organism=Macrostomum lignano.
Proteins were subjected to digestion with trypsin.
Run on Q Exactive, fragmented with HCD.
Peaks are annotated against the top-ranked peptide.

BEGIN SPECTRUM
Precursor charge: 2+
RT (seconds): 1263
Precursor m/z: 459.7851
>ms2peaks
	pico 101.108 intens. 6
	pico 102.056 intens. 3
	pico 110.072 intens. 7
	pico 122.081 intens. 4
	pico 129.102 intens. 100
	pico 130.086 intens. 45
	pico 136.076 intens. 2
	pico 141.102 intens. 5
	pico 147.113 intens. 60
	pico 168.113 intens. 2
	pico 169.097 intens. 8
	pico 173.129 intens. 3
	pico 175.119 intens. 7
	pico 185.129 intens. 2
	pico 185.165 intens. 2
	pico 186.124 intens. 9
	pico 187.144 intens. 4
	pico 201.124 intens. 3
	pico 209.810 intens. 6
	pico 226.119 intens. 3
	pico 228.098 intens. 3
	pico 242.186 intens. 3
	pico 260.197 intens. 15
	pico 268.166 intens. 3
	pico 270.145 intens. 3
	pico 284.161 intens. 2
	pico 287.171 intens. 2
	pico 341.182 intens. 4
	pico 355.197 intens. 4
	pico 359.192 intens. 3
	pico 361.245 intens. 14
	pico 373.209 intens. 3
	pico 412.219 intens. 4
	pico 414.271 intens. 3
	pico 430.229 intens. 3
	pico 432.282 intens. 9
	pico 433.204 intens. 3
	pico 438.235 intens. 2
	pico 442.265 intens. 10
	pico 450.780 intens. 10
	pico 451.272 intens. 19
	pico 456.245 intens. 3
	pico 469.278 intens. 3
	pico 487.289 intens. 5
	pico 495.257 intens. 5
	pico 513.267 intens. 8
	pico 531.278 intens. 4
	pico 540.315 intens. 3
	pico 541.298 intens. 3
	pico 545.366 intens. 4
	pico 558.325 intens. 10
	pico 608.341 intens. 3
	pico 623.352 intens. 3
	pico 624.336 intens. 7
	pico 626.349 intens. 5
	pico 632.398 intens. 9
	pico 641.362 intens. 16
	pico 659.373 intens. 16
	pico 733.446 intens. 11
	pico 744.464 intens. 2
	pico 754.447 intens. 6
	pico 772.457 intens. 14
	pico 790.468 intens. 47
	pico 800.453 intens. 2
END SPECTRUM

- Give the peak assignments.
  147.11 y1; 260.20 y2; 361.25 y3; 432.28 y4; 545.37 y5; 632.40 y6; 733.45 y7; 790.47 y8; 186.12 b2; 287.17 b3; 487.29 b5; 558.33 b6; 659.37 b7; 772.46 b8; 129.10 y1-H2O; 130.09 y1-NH3; 242.19 y2-H2O; 414.27 y4-H2O; 168.11 b2-H2O; 169.10 b2-NH3; 270.15 b3-NH3; 469.28 b5-H2O; 540.32 b6-H2O; 541.30 b6-NH3; 641.36 b7-H2O; 754.45 b8-H2O; 101.11 a1; 744.46 a8; 450.78 p-H2O 2+; 451.27 p-NH3 2+; 173.13 int(SL-CO); 185.13 int(LA); 201.12 int(SL); 359.19 int(GTSL); 373.21 int(TSLA)

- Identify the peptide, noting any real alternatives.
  {"KGTSLATIK": "99%"}

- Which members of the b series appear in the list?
  b2, b3, b5, b6, b7 and b8.

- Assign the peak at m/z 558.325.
  The m/z 558.325 peak is b6, meaning the first 6 residues (KGTSLA), charge 1+.

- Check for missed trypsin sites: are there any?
  Cleavage did not occur after K1; the total is 1.